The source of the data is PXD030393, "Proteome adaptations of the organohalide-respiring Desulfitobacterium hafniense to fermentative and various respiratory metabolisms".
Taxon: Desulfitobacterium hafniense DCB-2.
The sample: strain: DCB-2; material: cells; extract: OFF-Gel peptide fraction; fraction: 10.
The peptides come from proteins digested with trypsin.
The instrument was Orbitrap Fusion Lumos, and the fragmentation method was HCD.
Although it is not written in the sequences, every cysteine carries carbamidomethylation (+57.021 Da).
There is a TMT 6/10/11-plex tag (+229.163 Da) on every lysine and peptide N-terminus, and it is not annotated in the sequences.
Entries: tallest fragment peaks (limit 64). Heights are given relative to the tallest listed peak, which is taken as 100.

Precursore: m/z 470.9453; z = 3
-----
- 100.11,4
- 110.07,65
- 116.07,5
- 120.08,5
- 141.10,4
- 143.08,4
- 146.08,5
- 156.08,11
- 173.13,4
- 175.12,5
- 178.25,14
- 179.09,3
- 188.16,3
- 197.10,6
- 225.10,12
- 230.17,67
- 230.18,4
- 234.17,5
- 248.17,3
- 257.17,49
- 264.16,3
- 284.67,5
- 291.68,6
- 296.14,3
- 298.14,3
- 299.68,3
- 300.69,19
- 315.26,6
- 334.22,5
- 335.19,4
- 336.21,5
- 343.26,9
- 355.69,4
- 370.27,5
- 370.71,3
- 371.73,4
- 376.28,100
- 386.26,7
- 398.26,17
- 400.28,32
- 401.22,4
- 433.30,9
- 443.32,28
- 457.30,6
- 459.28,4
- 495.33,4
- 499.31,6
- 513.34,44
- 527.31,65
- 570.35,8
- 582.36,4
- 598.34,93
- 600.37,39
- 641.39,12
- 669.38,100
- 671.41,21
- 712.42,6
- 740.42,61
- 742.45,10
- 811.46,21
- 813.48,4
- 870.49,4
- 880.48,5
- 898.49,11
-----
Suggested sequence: PAEAAAASHK (99%)
PTMs: only the fixed ones
Precursor mass error: +7.7 ppm
Source protein: ABC transporter related (Dhaf_4558, B8FWR1)
Location: 103-112
Measured neutral mass: 1409.814 Da
Order taken from the database: P1-A2
Fragment ions: H immonium = 110.07, AA internal = 143.08, SH-CO internal = 197.10, SH internal = 225.10, cleaved tag = 230.17, y2²⁺ = 257.17, y3-H2O²⁺ = 291.68, ASH internal = 296.14, y3²⁺ = 300.69, y4²⁺ = 336.21, a2 = 370.27, y5²⁺ = 371.73, y1 = 376.28, b2 = 398.26, y2-H2O = 495.33, a3 = 499.31, y2 = 513.34, b3 = 527.31, a4 = 570.35, y3-H2O = 582.36, b4 = 598.34, y3 = 600.37, a5 = 641.39, b5 = 669.38, y4 = 671.41, a6 = 712.42, b6 = 740.42, y5 = 742.45, b7 = 811.46, y6 = 813.48, a8 = 870.49, b8-H2O = 880.48, b8 = 898.49